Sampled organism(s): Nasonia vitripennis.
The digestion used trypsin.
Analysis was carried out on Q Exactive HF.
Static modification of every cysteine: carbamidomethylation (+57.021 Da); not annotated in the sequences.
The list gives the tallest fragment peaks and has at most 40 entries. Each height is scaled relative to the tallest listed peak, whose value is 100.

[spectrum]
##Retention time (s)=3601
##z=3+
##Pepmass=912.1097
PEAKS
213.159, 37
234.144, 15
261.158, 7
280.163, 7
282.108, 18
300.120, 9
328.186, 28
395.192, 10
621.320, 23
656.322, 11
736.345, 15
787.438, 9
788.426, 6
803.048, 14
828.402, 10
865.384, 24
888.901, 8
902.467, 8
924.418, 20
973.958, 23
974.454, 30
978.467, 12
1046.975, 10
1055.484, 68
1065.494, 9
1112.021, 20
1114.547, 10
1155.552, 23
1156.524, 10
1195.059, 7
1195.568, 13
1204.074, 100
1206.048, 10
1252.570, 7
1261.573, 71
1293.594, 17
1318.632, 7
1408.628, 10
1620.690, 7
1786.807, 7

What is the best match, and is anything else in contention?
VIDPSLYVARPDDNNSLEDSSNVSK
Confidence in the match: 99%

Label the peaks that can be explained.
y2 234.14, y6 621.32, y7 736.35, y8 865.38, y9 978.47, y10 1065.49, y12 1293.59, y13 1408.63, y15 1620.69, y16++ 888.90, y17++ 924.42, y18++ 973.96, y19++ 1055.48, y20++ 1112.02, y21++ 1155.55, y22++ 1204.07, y22+++ 803.05, y23++ 1261.57, b2 213.16, b3 328.19, b7 788.43, y19-NH3++ 1046.98, y22-H2O++ 1195.06, y22-NH3++ 1195.57, y23-H2O++ 1252.57, internal DPS-H2O 282.11, internal DPS 300.12, y18++ isotope 974.45